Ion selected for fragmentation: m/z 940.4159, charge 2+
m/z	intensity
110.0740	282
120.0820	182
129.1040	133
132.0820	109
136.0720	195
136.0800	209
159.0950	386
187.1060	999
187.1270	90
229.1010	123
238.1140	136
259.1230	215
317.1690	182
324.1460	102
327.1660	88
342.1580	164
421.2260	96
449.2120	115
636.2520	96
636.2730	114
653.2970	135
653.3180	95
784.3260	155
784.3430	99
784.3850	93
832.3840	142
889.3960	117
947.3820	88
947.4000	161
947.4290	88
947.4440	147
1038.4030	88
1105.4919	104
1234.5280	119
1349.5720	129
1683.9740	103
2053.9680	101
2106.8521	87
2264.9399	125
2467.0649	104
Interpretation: DPVHGFMYWTDWGTPA
Confidence: high, 90%
Molecular formula: C89H114N20O24S; Error: +7.3 ppm; Explained intensity: 42%; Source protein: Low-density lipoprotein receptor (LDLR, P01130); Precursor neutral mass: 1878.817 Da; Residues the ladder does not order: D1-H4, G5-F6, W9-T10, W12-T14, P15-A16
Peak identities:
110.0740	282	immonium H
120.0820	182	immonium F
129.1040	133	?
132.0820	109	?
136.0720	195	immonium Y
136.0800	209	?
159.0950	386	?
187.1060	999	y2
187.1270	90	?
229.1010	123	?
238.1140	136	?
259.1230	215	?
317.1690	182	?
324.1460	102	?
327.1660	88	y4-H2O
342.1580	164	HGF internal
421.2260	96	?
449.2120	115	b4
636.2520	96	?
636.2730	114	?
653.2970	135	b6
653.3180	95	?
784.3260	155	?
784.3430	99	b7
784.3850	93	?
832.3840	142	?
889.3960	117	?
947.3820	88	?
947.4000	161	b8
947.4290	88	?
947.4440	147	?
1038.4030	88	?
1105.4919	104	?
1234.5280	119	b10
1349.5720	129	b11
1683.9740	103	?
2053.9680	101	?
2106.8521	87	?
2264.9399	125	?
2467.0649	104	?

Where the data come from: Source organism: Homo sapiens. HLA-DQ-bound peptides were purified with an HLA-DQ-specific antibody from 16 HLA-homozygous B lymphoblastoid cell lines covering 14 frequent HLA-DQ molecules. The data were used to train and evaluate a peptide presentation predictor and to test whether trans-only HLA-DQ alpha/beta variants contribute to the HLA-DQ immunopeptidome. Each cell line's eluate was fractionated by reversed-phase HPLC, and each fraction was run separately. The sample: run type: fraction series; strain: IHW09004; material: HLA-homozygous B lymphoblastoid cells; medium: RPMI with 15% fetal bovine serum and sodium pyruvate; extract: HLA-DQ-bound peptides (SPVL3 antibody affinity eluate); fraction: RP-HPLC fraction 26. Prep note: protease digestion skipped. Spectrometer: TripleTOF 5600.